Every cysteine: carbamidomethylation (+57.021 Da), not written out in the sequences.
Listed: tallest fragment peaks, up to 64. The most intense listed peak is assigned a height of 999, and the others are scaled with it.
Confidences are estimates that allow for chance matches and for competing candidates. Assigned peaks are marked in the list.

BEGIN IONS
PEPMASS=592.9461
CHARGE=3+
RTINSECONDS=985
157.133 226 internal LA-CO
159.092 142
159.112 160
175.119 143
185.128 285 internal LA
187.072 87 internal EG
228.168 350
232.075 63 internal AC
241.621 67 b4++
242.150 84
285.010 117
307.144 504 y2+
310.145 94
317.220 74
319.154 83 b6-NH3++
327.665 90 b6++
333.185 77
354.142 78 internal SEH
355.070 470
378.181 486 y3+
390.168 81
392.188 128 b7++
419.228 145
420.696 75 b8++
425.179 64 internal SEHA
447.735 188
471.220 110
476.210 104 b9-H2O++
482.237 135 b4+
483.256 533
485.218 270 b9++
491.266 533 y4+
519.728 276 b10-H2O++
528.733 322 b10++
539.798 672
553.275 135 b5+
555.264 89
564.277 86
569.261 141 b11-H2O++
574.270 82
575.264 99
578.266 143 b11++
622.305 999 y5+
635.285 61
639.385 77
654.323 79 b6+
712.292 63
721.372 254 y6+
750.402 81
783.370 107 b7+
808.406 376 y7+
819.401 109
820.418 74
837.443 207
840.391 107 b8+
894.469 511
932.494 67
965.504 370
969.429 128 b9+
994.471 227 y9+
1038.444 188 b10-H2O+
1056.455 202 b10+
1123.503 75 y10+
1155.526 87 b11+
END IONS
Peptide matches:
- KSEHATEGESVMLACK	almost certain
Molecular formula: C72H121N21O27S2 | Share of listed intensity explained: 57% | Cleavages seen: 11 of 15 | Stretches of unproven order: K1-H4, C15-K16

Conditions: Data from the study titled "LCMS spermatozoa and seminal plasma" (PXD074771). The origin of the sample is Equus caballus. Digestion of the proteins employed trypsin. Mass spectrometer: Q Exactive HF. Fragmentation method: HCD.